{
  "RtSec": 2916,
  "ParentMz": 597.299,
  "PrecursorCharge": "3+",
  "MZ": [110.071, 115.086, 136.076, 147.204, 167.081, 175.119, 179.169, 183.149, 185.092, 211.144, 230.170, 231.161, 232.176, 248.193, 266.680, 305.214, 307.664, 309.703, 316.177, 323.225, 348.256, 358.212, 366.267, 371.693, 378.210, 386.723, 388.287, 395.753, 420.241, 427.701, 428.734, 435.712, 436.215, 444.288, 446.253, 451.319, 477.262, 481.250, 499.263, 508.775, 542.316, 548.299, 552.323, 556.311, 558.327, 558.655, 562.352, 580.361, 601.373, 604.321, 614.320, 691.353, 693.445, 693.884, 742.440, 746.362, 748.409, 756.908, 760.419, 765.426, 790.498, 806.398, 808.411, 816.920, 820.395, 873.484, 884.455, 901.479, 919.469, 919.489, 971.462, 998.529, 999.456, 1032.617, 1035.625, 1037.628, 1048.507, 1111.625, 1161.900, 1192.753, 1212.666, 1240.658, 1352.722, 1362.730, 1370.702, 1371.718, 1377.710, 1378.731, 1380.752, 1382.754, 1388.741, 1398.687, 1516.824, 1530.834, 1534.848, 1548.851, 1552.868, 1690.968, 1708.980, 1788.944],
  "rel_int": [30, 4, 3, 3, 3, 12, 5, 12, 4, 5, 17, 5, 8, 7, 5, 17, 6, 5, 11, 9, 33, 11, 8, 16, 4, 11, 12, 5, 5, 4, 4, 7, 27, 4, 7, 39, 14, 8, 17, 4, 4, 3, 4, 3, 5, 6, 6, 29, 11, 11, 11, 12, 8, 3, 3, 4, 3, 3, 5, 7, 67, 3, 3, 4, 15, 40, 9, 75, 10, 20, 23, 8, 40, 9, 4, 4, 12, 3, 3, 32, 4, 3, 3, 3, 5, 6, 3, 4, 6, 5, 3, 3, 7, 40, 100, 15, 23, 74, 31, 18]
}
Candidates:
- [TMTpro]-N[Deamidated]GHQEVESPFQGR: 90%
PTMs: a TMTpro tag on the N-terminus and deamidation on N1
Chemical formula: C70[13C]7H117N21[15N]2O26
Theoretical neutral mass: 1788.8716 Da
Cleavages seen: 9 of 12
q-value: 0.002
Species: Rattus norvegicus
Stretches of unproven order: P9-G12
Ions assigned:
mz,ion
110.071,imm H
175.119,y1
305.214,tag ion
307.664,b3++
371.693,b4++
420.241,b1
427.701,b5-NH3++
436.215,b5++
477.262,b2
604.321,y5
614.320,b3
691.353,y6
820.395,y7
919.469,y8
1048.507,y9

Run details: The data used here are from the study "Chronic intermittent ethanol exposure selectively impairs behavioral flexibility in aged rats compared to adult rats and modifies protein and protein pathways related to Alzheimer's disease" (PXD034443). Taxon: Rattus norvegicus. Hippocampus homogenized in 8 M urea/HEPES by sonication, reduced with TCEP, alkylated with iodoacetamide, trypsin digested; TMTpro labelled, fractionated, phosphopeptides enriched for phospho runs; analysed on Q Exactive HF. The proteins had been digested by trypsin. Instrument: Q Exactive HF.